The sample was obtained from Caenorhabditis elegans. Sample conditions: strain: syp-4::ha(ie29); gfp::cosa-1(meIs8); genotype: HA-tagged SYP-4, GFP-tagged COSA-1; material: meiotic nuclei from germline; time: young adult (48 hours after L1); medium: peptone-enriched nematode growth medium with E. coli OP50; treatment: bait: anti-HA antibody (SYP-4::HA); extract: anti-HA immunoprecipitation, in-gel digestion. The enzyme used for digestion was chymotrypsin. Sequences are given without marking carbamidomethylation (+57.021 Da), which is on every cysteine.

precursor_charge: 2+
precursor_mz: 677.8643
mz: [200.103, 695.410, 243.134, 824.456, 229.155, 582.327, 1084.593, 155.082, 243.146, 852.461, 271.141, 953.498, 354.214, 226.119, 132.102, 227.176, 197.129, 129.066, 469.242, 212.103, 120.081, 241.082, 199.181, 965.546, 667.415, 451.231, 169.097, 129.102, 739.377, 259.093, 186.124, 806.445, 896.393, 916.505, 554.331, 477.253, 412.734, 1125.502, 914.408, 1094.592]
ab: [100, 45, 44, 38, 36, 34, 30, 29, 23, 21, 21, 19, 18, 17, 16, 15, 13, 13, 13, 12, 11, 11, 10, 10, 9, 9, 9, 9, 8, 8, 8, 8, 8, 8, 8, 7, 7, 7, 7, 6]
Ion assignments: 200.103 [b3]; 243.134 [y2-H2O]; 582.327 [int PAGKDL]; 1084.593 [y10]; 243.146 [a4]; 852.461 [b10]; 271.141 [b4]; 354.214 [int PAGK]; 226.119 [int PAG]; 132.102 [y1]; 129.066 [b2]; 469.242 [int PAGKD]; 965.546 [b11]; 739.377 [b9]; 916.505 [y8]; 1094.592 [b12]
Best hit: AGAAPAGKDLIEEL
Conf.: 99%
Could also be: none
Modified residues: none
Elemental formula: C59H99N15O21
Error: +0.0 ppm
Share of listed intensity explained: 53%
Cleavage: one end was not made by the enzyme
Order not fixed by the main ion series: A1-G2, P5-A6, G7-D9